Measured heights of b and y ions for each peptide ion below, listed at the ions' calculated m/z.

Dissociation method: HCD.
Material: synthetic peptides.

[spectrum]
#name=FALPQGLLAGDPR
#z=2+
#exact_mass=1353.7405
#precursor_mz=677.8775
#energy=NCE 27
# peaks
175.119 = 1% <y1>
219.113 = 29% <b2>
272.172 = 100% <y2>
332.197 = 8% <b3>
387.199 = 1% <y3>
429.250 = 1% <b4>
444.220 = 4% <y4>
463.756 = 1% <y9++>
512.283 = 70% <y10++>
515.257 = 5% <y5>
557.308 = 2% <b5>
568.825 = 13% <y11++>
614.330 = 2% <b6>
628.341 = 8% <y6>
727.414 = 4% <b7>
741.425 = 3% <y7>
798.447 = 12% <y8>
840.498 = 3% <b8>
911.535 = 3% <b9>
926.505 = 5% <y9>
968.556 = 1% <b10>
1023.558 = 54% <y10>
1083.583 = 5% <b11>
1136.642 = 2% <y11>

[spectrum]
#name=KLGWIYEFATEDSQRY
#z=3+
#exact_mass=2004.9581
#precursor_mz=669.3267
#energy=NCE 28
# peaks
182.081 = 20% <y1>
242.186 = 5% <b2>
299.208 = 2% <b3>
334.654 = 1% <y5++>
338.182 = 13% <y2>
381.221 = 2% <b6++>
399.175 = 3% <y6++>
445.742 = 9% <b7++>
449.699 = 26% <y7++>
466.241 = 12% <y3>
485.217 = 4% <y8++>
485.287 = 10% <b4>
519.276 = 4% <b8++>
553.273 = 45% <y4>
554.795 = 5% <b9++>
558.751 = 3% <y9++>
598.371 = 28% <b5>
605.319 = 7% <b10++>
668.300 = 100% <y5>
761.434 = 16% <b6>
797.342 = 58% <y6>
854.386 = 1% <y13++>
890.477 = 54% <b7>
898.390 = 71% <y7>
912.949 = 8% <b15++>
969.427 = 22% <y8>
1037.546 = 32% <b8>
1108.583 = 26% <b9>
1116.496 = 7% <y9>
1209.630 = 5% <b10>
1245.538 = 1% <y10>

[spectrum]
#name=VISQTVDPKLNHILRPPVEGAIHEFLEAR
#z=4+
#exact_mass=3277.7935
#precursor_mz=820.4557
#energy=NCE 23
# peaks
175.119 = 9% <y1>
213.160 = 36% <b2>
246.156 = 23% <y2>
300.192 = 6% <b3>
428.250 = 6% <b4>
451.230 = 21% <y7++>
507.772 = 6% <y8++>
571.801 = 5% <y10++>
635.351 = 7% <y5>
743.393 = 15% <b7>
755.762 = 4% <b21+++>
764.394 = 21% <y6>
771.094 = 4% <y20+++>
782.910 = 4% <y14++>
839.143 = 8% <b23+++>
846.143 = 80% <y22+++>
882.157 = 8% <b24+++>
884.485 = 33% <y23+++>
901.453 = 12% <y7>
917.502 = 30% <y16++>
917.508 = 30% <y24+++>
951.191 = 34% <y25+++>
993.877 = 12% <y26+++>
1011.889 = 21% <b27+++>
1022.888 = 100% <y27+++>
1042.574 = 6% <y18++>
1069.110 = 4% <b19++>
1099.595 = 6% <y19++>
1189.681 = 7% <b22++>
1268.711 = 8% <y22++>

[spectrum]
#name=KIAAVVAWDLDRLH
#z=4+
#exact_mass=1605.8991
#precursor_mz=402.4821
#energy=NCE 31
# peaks
156.077 = 54% <y1>
242.186 = 2% <b2>
269.161 = 5% <y2>
270.648 = 1% <y4++>
313.223 = 6% <b3>
327.190 = 9% <y5++>
342.510 = 1% <y8+++>
384.261 = 53% <b4>
384.704 = 20% <y6++>
425.262 = 17% <y3>
477.743 = 40% <y7++>
483.329 = 94% <b5>
513.262 = 38% <y8++>
540.289 = 28% <y4>
562.796 = 6% <y9++>
582.397 = 15% <b6>
653.373 = 48% <y5>
768.400 = 100% <y6>
954.479 = 11% <y7>
1025.516 = 4% <y8>

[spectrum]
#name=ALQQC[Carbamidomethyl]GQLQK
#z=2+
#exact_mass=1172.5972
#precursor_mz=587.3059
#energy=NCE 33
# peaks
147.113 = 53% <y1>
185.128 = 59% <b2>
275.171 = 31% <y2>
313.187 = 31% <b3>
367.187 = 9% <y6++>
388.255 = 38% <y3>
431.216 = 5% <y7++>
441.246 = 9% <b4>
495.245 = 20% <y8++>
516.314 = 10% <y4>
551.787 = 7% <y9++>
573.336 = 65% <y5>
601.276 = 5% <b5>
658.298 = 3% <b6>
733.366 = 100% <y6>
786.356 = 5% <b7>
861.425 = 76% <y7>
899.440 = 5% <b8>
989.483 = 48% <y8>
1027.499 = 5% <b9>

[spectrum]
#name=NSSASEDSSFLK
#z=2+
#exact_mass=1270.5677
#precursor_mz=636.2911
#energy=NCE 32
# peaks
147.113 = 23% <y1>
202.082 = 73% <b2>
260.197 = 16% <y2>
289.114 = 5% <b3>
407.265 = 13% <y3>
494.297 = 14% <y4>
581.329 = 33% <y5>
696.356 = 27% <y6>
825.399 = 28% <y7>
912.431 = 100% <y8>
983.468 = 73% <y9>
1070.500 = 75% <y10>

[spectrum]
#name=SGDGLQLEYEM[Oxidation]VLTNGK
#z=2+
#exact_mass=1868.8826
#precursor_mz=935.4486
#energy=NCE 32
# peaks
145.061 = 51% <b2>
147.113 = 40% <y1>
204.134 = 90% <y2>
260.088 = 17% <b3>
317.109 = 100% <b4>
318.177 = 22% <y3>
419.225 = 90% <y4>
430.193 = 88% <b5>
532.309 = 73% <y5>
558.252 = 52% <b6>
671.336 = 22% <b7>
863.422 = 66% <y15++>
907.455 = 15% <y8>
1070.519 = 23% <y9>
1199.561 = 17% <y10>

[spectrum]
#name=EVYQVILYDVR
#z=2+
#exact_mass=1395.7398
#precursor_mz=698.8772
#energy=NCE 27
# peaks
175.119 = 5% <y1>
229.118 = 23% <b2>
274.187 = 36% <y2>
389.214 = 12% <y3>
392.182 = 6% <b3>
520.240 = 15% <b4>
552.278 = 32% <y4>
584.822 = 8% <y9++>
619.309 = 16% <b5>
665.362 = 52% <y5>
732.393 = 6% <b6>
778.446 = 100% <y6>
845.477 = 2% <b7>
877.514 = 68% <y7>
1005.573 = 29% <y8>
1008.540 = 1% <b8>
1168.636 = 26% <y9>

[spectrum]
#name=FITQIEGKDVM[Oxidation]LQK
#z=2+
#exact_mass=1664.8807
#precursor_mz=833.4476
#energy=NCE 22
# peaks
147.113 = 18% <y1>
261.160 = 9% <b2>
275.171 = 17% <y2>
388.255 = 7% <y3>
490.266 = 25% <b4>
535.291 = 6% <y4>
603.350 = 24% <b5>
634.359 = 24% <y5>
639.824 = 5% <b11++>
652.848 = 6% <y11++>
696.366 = 8% <b12++>
703.371 = 100% <y12++>
732.393 = 23% <b6>
749.386 = 9% <y6>
760.395 = 22% <b13++>
934.503 = 42% <y8>
1032.536 = 19% <b9>
1063.545 = 45% <y9>
1176.629 = 9% <y10>
1391.724 = 7% <b12>
1405.736 = 9% <y12>

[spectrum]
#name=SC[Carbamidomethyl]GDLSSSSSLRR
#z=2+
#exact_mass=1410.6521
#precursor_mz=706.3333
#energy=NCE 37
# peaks
175.119 = 58% <y1>
248.070 = 36% <b2>
305.091 = 10% <b3>
353.204 = 3% <y6++>
420.118 = 30% <b4>
440.236 = 10% <y8++>
496.778 = 100% <y9++>
533.202 = 5% <b5>
582.802 = 10% <y11++>
618.368 = 4% <y5>
620.234 = 4% <b6>
662.817 = 8% <y12++>
792.432 = 10% <y7>
879.464 = 10% <y8>
992.548 = 3% <y9>
1164.597 = 6% <y11>
1237.548 = 10% <b12>